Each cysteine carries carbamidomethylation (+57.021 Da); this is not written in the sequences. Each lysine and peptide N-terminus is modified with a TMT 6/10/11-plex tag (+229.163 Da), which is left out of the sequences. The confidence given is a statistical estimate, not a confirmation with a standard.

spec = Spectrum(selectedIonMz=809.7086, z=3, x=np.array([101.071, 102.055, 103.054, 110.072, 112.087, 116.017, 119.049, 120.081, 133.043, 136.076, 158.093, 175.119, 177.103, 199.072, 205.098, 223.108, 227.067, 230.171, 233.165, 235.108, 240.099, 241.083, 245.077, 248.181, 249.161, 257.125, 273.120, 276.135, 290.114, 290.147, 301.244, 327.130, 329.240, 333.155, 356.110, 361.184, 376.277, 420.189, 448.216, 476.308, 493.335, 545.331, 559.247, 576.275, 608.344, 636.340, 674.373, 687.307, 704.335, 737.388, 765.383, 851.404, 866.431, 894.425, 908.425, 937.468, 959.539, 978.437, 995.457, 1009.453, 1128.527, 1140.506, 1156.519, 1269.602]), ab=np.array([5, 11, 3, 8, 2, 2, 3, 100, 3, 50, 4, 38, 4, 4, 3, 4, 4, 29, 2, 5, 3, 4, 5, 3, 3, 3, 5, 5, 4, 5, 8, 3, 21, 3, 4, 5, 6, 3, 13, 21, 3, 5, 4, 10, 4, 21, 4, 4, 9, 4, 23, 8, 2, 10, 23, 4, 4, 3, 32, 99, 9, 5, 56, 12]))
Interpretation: VFCEEDFLYSGFQQSADR (99%)
Precursor mass error: -0.5 ppm
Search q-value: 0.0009
Protein: LIM domain-containing protein 1 (LIMD1, Q9UGP4)
Taxon: Homo sapiens
Measured neutral mass: 2426.104 Da
Order taken from the database: none
Fragment ions: imm. F = 120.081; b6 = 1009.453; b7 = 1156.519; imm. Y = 136.076; y1 = 175.119; y9 = 995.457; intact tag = 230.171; b4 = 765.383; y8 = 908.425; b1 = 329.240; b2 = 476.308; b3 = 636.340; y4 = 448.216; b8 = 1269.602; imm. E = 102.055; b5 = 894.425; y5 = 576.275; y6 = 704.335; a7 = 1128.527; y7 = 851.404; a1 = 301.244; internal FQ = 276.135; y2-NH3 = 273.120; y3 = 361.184; imm. Q = 101.071; internal ED = 245.077; y10-H2O = 1140.506; y2 = 290.147; y1-NH3 = 158.093; internal ED-H2O = 227.067; a4 = 737.388; y6-NH3 = 687.307; internal GF-CO = 177.103; y5-NH3 = 559.247; a3 = 608.344; internal QQ = 257.125; imm. C(cam) = 133.043; internal GFQ = 333.155; internal GF = 205.098; y9-NH3 = 978.437; internal SGFQ = 420.189; imm. R-NH3 = 112.087; a5 = 866.431

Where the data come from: Species of origin: Homo sapiens. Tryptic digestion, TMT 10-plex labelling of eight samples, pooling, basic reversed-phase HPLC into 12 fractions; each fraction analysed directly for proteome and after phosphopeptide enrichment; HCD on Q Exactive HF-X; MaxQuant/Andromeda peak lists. Conditions of this sample: strain: iPSC line with NKX2-1 GFP and SFTPC tdTomato reporters; material: iPSC-derived alveolar epithelial type 2 cells; genotype: doxycycline-inducible KRAS G12D in AAVS1; extract: whole proteome; tmt mix: doxycycline vs vehicle. Protease used: trypsin. Spectra from Q Exactive HF-X. Fragments with a clear isotope pattern were recalculated as singly charged ions.